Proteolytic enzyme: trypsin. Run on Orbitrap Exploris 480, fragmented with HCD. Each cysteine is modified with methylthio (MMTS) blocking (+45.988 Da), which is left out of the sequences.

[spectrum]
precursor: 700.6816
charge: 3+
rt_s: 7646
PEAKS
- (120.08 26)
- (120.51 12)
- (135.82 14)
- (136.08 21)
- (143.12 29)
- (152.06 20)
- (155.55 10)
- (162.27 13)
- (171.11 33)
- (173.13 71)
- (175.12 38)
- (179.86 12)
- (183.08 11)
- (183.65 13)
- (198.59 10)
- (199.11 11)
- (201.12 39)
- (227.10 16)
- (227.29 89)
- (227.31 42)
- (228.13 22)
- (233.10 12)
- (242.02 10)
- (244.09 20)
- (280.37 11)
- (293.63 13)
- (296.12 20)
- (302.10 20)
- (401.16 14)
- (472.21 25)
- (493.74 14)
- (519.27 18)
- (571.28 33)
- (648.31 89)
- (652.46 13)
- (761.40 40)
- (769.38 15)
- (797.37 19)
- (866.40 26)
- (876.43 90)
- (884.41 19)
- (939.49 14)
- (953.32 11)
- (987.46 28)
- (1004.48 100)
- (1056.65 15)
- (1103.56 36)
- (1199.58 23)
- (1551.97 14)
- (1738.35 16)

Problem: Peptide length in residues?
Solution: Residue count: 19.

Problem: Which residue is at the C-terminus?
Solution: Arginine, i.e. R.

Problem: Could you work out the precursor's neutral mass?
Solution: 2099.023 Da, i.e. (m/z − 1.00728) × 3.

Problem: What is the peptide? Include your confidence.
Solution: VAVDGQ(deam)PESIVQDIENMVR
Match confidence: 95%

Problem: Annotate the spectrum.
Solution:
175.12  y1
519.27  y4
648.31  y5
761.40  y6
876.43  y7
1004.48  y8
1103.56  y9
171.11  b2
571.28  b6
797.37  b8
884.41  b9
987.46  y8-17
493.74  y8-18(2+)
866.40  b9-18
143.12  a2
769.38  a8
173.13  int(SI-28)
199.11  int(Q(deam)P-28)
201.12  int(SI)
227.10  int(Q(deam)P)
228.13  int(VQ)
244.09  int(QD)
302.10  int(DGQ(deam))
472.21  int(DIEN)

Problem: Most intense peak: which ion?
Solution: The identity of the m/z 1004.48 peak is y8: the last 8 residues (QDIENMVR), charge 1+.

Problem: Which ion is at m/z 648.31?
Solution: Ion y5 is the peak at m/z 648.31: the last 5 residues (ENMVR), charge 1+.